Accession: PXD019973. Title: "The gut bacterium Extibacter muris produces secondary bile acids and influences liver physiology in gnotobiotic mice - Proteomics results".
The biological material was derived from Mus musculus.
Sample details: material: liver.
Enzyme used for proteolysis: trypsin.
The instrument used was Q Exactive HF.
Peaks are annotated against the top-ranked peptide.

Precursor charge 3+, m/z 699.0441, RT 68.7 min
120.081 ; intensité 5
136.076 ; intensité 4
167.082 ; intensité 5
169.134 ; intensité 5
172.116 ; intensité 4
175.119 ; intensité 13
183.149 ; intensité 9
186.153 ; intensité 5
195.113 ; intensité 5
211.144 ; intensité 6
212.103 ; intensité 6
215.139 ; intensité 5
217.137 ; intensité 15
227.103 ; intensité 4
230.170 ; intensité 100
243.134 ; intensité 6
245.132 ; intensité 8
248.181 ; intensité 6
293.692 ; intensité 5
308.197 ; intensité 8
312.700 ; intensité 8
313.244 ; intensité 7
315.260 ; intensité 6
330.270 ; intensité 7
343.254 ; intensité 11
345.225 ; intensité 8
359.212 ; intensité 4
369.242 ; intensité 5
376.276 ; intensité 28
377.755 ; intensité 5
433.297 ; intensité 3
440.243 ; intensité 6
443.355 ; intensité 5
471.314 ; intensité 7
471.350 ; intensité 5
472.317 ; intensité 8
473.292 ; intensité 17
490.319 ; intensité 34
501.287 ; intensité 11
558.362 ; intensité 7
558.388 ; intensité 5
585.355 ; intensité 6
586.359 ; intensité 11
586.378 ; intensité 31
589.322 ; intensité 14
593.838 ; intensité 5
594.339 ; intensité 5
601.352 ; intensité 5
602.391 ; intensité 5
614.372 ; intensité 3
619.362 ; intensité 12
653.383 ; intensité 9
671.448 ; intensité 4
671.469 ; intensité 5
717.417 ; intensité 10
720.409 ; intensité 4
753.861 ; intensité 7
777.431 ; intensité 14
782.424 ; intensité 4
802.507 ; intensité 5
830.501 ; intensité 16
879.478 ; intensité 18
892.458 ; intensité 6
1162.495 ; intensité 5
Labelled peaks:
376.276	y1
490.319	y2
619.362	y3
720.409	y4
777.431	y5
892.458	y6
586.378	b3
293.692	b3^2
830.501	b5
473.292	y2-NH3
601.352	y3-H2O
558.388	a3
802.507	a5
602.391	int K(tmt)LM
717.417	int DK(tmt)LM
230.170	whole tag
Best candidate: IDK(tmt)LMIEMDGTENK(tmt) (fairly confident, 95%)
PTMs: a TMT 6/10/11-plex tag on K3 and a TMT 6/10/11-plex tag on K14; Molecular formula: C84[13C]8H157N19[15N]2O29S2; Monoisotopic mass: 2094.1107 Da; Explained intensity: 48%; Backbone bonds with an ion: 8 of 13; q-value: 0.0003; Observed mass: 2094.110 Da